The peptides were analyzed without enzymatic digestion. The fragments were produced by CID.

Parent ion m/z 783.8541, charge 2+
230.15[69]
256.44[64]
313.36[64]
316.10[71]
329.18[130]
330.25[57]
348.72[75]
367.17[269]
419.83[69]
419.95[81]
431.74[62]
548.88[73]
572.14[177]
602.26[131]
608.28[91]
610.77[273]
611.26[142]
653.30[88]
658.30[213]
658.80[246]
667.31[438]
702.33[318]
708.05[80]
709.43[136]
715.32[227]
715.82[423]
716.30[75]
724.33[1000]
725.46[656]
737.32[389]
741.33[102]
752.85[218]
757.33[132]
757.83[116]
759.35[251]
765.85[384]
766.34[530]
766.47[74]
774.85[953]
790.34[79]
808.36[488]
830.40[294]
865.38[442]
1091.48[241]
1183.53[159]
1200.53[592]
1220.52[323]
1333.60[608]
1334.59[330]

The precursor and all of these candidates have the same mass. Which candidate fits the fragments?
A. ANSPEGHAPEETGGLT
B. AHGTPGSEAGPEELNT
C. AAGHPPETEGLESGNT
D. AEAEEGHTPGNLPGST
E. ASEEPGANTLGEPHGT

Candidate B. Counting the matched b and y ions gives 4 for A, 15 for B, 3 for C, 1 for D and 1 for E.

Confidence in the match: near certain
Interpreted peaks:
* 702.33 = y6
* 759.35 = y7
* 830.40 = y8
* 1200.53 = y12
* 367.17 = b4
* 608.28 = b7
* 737.32 = b8
* 808.36 = b9
* 865.38 = b10
* 1091.48 = b12
* 1220.52 = b13
* 610.77 = b13^2+
* 1333.60 = b14
* 667.31 = b14^2+
* 724.33 = b15^2+
* 329.18 = y3-18
* 741.33 = y7-18
* 790.34 = b9-18
* 658.30 = b14-18^2+
* 715.32 = b15-18^2+
* 715.82 = b15-17^2+
* 774.85 = prec-18^2+
* 658.80 = b14-18^2+ 13C